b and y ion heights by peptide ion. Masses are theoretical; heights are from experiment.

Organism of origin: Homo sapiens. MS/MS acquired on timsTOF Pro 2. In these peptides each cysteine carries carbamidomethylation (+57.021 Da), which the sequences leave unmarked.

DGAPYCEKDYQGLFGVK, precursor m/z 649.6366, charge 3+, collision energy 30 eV
450.271 208 y4+
563.355 146 y5+
600.237 541 b10++
620.377 458 y6+
722.350 552 y12++
748.435 270 y7+
803.882 250 y13++
852.409 999 y14++
887.927 250 y15++
911.499 343 y8+
1026.526 104 y9+
1154.620 385 y10+
1283.663 572 y11+

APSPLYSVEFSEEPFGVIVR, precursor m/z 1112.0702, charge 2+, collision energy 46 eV
274.187 130 y2+
466.266 441 b5+
486.340 791 y4+
543.361 999 y5+
629.329 311 b6+
690.430 415 y6+
716.361 661 b7+
787.482 610 y7+
944.472 480 b9+
1045.568 272 y9+
1091.541 130 b10+
1132.600 688 y10+
1279.668 285 y11+
1307.615 130 b12+
1408.711 558 y12+
1436.658 272 b13+
1507.779 584 y13+
1594.811 143 y14+

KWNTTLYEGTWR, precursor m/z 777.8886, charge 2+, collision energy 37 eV
315.182 861 b2+
361.198 388 y2+
429.224 362 b3+
519.267 784 y4+
530.272 181 b4+
631.320 405 b5+
648.310 456 y5+
744.404 740 b6+
811.373 422 y6+
907.467 95 b7+
924.457 758 y7+
1025.505 491 y8+
1126.553 276 y9+
1194.579 344 b10+
1240.596 999 y10+
1426.675 250 y11+

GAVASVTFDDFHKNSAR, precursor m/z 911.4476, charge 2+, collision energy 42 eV
228.134 684 b3+
246.156 250 y2+
299.171 739 b4+
333.188 337 y3+
386.203 119 b5+
447.231 109 y4+
485.272 348 b6+
575.326 369 y5+
586.320 999 b7+
712.385 348 y6+
859.453 456 y7+
974.480 652 y8+
1089.507 565 y9+
1236.576 478 y10+
1247.569 706 b12+
1337.623 739 y11+
1375.664 999 b13+
1436.692 858 y12+
1523.724 510 y13+
1594.761 130 y14+
1647.776 282 b16+

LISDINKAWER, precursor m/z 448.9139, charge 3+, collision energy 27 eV
304.162 444 y2+
490.241 481 y3+
516.267 679 y8++
559.783 876 y9++
561.278 567 y4+
616.325 641 y10++
689.373 999 y5+
803.416 863 y6+
1031.527 271 y8+